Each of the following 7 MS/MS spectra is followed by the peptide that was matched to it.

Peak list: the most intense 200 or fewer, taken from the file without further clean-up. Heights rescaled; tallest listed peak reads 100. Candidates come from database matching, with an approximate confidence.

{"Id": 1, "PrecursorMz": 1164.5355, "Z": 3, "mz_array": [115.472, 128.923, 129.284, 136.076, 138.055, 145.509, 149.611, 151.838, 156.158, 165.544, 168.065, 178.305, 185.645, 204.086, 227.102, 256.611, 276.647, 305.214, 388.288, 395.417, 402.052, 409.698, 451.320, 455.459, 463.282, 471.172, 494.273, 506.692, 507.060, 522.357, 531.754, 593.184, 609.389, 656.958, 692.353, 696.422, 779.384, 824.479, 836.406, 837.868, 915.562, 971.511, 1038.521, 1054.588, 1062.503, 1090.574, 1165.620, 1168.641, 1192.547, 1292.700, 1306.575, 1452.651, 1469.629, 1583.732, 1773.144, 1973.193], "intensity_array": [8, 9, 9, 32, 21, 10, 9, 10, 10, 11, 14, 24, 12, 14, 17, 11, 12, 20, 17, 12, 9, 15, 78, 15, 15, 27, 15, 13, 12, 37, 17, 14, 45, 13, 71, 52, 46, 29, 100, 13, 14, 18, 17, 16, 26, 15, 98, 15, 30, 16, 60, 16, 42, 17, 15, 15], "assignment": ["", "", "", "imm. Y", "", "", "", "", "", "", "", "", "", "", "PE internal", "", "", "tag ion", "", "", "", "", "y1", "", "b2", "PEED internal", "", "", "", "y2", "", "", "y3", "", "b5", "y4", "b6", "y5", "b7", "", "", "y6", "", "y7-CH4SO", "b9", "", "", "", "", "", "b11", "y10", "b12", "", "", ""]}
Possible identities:
#1 [+304.2071]-GTGGDSGPEEDYLSLGAEAC[+45.9877]NFM[+15.9949]QSSAK[+304.2071] - 90%

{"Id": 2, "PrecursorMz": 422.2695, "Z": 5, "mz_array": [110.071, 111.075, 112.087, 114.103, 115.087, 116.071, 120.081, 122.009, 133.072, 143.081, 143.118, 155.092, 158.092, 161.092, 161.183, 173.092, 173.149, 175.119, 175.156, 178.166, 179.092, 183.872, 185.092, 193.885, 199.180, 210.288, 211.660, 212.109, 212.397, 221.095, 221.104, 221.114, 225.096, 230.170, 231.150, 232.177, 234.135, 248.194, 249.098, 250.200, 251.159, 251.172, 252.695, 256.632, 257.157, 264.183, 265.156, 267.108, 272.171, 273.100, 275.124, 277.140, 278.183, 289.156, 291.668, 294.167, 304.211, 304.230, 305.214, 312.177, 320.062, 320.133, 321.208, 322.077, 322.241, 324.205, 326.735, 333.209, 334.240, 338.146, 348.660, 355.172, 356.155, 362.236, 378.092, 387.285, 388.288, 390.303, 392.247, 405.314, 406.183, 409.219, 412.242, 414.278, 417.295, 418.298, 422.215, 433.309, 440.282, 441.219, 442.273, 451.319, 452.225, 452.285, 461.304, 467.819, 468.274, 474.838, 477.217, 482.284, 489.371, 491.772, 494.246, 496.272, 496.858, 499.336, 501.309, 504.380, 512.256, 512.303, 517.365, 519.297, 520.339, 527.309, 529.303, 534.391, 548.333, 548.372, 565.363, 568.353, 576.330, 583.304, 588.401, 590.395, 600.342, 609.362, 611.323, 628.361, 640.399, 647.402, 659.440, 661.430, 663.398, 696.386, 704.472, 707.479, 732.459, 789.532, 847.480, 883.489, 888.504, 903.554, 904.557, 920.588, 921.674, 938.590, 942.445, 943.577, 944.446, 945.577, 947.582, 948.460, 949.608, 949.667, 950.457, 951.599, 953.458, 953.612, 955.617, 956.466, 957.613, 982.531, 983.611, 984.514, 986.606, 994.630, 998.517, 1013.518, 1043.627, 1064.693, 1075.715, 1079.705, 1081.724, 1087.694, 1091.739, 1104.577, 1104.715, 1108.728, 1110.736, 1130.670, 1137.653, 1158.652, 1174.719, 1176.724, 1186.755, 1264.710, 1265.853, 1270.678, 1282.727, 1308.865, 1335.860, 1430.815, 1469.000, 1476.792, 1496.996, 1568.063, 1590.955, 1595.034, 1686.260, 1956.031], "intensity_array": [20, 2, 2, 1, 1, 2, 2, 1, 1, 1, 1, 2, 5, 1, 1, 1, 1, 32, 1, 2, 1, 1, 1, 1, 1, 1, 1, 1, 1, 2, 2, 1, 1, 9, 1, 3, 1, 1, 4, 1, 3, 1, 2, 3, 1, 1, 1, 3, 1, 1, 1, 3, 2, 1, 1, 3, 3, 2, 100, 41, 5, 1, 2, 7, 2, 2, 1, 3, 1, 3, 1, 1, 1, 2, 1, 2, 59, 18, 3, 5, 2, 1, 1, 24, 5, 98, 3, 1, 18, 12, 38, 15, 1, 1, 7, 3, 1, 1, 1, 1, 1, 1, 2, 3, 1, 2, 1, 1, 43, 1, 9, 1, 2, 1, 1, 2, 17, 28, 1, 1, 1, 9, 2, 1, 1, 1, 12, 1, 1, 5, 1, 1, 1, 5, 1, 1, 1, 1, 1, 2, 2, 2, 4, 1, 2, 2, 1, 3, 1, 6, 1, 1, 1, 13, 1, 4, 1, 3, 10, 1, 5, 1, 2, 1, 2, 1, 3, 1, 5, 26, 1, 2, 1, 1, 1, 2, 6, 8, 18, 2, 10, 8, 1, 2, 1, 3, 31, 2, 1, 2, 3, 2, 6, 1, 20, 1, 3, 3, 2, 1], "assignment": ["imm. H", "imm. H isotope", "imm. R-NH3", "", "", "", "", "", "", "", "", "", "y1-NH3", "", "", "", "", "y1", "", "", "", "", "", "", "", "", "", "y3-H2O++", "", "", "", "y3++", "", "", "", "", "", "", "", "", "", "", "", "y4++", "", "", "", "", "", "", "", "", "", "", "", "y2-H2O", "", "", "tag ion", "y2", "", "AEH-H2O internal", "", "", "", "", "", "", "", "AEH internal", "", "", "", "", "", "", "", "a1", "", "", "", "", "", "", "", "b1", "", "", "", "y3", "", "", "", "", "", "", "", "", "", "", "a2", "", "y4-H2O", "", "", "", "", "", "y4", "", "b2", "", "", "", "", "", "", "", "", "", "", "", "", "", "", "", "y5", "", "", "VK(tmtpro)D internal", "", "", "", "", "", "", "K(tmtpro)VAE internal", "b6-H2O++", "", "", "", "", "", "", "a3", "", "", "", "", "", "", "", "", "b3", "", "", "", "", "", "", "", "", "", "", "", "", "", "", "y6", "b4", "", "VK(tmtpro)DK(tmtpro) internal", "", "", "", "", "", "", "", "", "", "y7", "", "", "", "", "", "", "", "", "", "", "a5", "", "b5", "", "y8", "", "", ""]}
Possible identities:
#1 (tmtpro)-LVK(tmtpro)DK(tmtpro)VAEHR - 99%
Calculated monoisotopic mass: 2106.3095 Da
Order not shown by the fragments: none

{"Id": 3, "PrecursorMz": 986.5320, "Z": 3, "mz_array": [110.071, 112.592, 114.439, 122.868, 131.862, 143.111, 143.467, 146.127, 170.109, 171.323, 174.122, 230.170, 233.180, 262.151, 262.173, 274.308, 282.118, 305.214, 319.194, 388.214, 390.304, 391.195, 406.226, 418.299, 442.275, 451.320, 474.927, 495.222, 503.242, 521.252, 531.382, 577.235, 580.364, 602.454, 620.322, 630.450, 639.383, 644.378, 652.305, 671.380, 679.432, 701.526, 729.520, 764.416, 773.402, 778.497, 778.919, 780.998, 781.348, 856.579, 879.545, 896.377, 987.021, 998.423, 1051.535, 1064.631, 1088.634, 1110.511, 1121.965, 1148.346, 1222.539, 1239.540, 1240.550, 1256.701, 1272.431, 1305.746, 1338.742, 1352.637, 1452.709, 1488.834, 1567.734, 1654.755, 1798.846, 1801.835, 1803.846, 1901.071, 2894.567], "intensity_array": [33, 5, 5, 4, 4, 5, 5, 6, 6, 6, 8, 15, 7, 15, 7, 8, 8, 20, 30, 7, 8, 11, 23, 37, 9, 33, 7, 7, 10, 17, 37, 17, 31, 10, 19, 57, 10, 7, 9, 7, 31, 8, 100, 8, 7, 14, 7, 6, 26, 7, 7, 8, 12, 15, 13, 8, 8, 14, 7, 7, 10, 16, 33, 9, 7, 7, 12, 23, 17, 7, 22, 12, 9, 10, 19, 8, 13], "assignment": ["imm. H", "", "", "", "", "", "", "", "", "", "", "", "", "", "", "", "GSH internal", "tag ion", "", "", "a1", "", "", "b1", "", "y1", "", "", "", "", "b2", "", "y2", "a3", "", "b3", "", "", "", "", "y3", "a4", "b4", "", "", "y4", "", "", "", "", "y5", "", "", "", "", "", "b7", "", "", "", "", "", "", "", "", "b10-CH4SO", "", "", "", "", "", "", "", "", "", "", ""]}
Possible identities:
#1 (tmtpro)-LLVVPM(ox)DGSHWFTM(ox)QTVVEK(tmtpro) - 99%
Calculated monoisotopic mass: 2956.5688 Da
Order not shown by the fragments: P5-D7, G8-Q15

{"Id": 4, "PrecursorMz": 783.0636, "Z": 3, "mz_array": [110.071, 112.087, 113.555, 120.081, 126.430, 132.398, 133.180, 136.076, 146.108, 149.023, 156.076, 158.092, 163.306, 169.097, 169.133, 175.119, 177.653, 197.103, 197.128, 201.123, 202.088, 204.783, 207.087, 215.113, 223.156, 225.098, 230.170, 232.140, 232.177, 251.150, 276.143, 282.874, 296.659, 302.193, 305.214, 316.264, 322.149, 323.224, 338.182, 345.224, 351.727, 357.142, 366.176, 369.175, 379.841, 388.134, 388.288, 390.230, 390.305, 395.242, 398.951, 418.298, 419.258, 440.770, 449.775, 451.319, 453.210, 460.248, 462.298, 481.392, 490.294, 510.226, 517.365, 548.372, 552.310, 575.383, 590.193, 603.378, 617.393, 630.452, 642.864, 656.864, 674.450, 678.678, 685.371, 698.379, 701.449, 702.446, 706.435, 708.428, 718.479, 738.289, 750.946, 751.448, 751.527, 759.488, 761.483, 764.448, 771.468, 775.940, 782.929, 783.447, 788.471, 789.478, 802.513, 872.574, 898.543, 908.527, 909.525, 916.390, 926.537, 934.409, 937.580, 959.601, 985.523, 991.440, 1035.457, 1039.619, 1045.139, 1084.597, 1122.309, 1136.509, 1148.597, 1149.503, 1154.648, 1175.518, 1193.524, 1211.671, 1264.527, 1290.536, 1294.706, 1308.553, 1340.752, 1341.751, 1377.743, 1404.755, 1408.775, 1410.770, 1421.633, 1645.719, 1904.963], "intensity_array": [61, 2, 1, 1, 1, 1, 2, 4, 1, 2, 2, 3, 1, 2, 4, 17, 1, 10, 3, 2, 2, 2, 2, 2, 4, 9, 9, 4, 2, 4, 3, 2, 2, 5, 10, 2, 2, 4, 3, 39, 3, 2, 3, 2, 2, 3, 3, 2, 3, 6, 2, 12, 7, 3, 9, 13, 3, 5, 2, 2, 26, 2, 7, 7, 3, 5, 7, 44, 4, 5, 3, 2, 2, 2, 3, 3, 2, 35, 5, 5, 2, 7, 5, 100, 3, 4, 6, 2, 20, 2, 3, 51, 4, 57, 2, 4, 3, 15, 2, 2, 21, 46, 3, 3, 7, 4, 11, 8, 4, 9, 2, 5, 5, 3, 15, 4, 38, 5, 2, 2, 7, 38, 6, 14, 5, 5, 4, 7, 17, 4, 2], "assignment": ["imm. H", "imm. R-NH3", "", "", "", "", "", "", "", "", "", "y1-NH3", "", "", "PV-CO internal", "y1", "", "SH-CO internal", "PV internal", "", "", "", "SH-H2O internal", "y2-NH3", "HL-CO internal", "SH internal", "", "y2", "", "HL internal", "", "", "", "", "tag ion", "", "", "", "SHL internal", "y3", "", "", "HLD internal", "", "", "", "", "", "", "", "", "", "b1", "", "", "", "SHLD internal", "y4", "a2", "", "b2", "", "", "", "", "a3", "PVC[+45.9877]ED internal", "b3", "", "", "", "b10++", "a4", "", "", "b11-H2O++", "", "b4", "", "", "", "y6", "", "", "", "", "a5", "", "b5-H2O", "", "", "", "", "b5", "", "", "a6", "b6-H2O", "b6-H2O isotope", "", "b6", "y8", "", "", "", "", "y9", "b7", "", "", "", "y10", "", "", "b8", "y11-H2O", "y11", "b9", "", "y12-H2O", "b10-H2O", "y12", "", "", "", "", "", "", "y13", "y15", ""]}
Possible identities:
#1 [+304.2071]-NALVSHLDGTTPVC[+45.9877]EDIGR - 90%

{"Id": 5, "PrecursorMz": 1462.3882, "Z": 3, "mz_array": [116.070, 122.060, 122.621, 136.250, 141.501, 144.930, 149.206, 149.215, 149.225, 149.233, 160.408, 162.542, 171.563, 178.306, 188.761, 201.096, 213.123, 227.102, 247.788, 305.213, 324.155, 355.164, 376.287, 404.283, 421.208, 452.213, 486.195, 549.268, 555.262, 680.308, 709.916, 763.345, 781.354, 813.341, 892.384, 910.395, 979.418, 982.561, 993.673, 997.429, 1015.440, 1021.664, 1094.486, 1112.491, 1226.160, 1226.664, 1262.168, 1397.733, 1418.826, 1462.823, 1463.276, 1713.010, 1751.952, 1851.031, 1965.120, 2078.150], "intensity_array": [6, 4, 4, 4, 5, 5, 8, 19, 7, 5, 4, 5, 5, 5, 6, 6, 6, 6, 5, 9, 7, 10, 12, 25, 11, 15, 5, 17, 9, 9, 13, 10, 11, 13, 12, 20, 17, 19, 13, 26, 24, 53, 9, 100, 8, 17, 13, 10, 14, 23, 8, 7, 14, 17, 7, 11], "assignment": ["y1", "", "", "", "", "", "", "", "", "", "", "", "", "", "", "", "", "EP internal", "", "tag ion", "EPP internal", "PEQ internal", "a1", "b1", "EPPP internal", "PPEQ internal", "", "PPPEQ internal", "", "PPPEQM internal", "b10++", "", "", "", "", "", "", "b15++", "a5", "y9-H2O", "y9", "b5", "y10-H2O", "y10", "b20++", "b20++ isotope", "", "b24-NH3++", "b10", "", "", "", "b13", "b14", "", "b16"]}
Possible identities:
#1 (tmtpro)-VGGAK(tmtpro)PAGGDFGEVLNSTANATSTMTTEPPPEQMTESP - 90%
Calculated monoisotopic mass: 4384.1336 Da
Order not shown by the fragments: G2-K5, P6-D10, F11-E13, S17-N20, A21-E28, P30-S37

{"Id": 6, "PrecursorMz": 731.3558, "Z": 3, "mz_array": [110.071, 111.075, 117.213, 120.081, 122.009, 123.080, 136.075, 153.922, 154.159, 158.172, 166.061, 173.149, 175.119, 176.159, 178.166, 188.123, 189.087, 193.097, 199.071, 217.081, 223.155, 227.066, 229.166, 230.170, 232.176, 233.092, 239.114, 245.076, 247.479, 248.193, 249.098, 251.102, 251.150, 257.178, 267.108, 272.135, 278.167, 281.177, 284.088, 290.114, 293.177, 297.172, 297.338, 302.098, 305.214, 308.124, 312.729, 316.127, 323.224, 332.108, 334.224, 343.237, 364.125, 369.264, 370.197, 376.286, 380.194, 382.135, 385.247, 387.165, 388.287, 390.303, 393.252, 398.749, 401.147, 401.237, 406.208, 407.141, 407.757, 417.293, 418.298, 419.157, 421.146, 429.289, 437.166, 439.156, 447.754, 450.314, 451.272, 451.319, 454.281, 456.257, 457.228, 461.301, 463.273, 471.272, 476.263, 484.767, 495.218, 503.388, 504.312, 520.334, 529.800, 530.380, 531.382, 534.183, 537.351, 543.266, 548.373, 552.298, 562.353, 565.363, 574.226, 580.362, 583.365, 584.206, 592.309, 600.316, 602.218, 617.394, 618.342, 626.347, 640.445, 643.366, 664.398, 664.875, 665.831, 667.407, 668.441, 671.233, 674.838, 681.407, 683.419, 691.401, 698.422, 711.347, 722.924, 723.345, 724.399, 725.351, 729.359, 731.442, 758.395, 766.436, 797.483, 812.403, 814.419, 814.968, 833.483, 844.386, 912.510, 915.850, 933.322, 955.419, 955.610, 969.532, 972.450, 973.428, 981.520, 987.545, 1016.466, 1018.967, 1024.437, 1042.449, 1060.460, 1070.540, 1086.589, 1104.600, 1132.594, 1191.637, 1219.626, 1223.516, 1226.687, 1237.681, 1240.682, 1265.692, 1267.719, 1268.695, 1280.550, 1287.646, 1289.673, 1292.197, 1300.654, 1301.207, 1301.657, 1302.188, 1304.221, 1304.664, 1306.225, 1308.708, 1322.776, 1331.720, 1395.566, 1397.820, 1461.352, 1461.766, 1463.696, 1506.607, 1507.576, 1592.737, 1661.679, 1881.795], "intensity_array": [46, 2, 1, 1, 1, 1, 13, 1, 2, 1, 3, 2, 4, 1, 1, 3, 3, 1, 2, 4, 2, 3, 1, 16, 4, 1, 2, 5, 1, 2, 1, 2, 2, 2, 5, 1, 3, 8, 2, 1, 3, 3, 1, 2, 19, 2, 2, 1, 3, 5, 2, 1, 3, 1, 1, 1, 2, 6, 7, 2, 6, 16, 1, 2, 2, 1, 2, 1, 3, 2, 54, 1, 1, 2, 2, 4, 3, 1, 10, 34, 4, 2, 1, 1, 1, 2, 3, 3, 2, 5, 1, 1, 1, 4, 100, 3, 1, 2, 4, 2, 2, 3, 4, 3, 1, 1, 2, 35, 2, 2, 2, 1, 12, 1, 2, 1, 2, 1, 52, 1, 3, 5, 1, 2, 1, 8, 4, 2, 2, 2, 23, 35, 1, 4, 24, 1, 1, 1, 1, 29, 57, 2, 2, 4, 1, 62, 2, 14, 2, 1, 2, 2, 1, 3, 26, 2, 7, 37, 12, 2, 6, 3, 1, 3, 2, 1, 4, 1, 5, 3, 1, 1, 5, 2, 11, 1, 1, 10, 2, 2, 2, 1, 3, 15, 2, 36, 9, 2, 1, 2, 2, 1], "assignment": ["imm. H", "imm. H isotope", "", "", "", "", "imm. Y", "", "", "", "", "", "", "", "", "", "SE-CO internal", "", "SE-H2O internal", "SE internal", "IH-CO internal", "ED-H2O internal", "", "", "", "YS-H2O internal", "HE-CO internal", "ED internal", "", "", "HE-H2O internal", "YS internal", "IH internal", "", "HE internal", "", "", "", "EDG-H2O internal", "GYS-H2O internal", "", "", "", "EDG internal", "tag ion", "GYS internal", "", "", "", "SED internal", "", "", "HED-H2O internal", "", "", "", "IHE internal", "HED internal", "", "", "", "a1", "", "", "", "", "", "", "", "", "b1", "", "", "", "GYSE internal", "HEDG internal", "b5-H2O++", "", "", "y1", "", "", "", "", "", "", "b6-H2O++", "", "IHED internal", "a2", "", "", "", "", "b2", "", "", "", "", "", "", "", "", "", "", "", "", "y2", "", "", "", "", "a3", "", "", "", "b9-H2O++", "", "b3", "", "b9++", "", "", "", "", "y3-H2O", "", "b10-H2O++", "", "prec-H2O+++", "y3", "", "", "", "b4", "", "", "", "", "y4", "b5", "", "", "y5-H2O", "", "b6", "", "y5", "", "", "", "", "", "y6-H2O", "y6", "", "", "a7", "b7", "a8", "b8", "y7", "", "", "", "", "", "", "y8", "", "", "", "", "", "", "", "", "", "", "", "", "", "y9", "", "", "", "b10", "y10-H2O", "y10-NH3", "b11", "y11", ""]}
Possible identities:
#1 [+304.2071]-IIHEDGYSEDEC[+45.9877]K[+304.2071] - 90%

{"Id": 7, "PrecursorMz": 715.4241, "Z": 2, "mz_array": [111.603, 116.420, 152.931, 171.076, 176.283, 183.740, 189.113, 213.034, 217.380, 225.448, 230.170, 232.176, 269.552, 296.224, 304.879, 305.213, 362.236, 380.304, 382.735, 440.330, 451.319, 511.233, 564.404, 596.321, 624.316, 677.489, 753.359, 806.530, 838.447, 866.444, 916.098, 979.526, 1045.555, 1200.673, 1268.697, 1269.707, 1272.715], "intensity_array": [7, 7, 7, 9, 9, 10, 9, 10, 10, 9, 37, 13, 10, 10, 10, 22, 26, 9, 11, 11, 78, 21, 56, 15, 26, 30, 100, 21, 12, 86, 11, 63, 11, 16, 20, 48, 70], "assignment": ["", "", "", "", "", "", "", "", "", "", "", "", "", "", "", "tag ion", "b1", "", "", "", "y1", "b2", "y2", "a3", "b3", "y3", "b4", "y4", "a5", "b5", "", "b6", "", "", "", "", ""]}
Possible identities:
#1 [+304.2071]-GC[+45.9877]LELIK[+304.2071] - 90%

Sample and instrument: organism=Mus musculus. Digestion was done with trypsin. The instrument in this experiment was Orbitrap Fusion Lumos.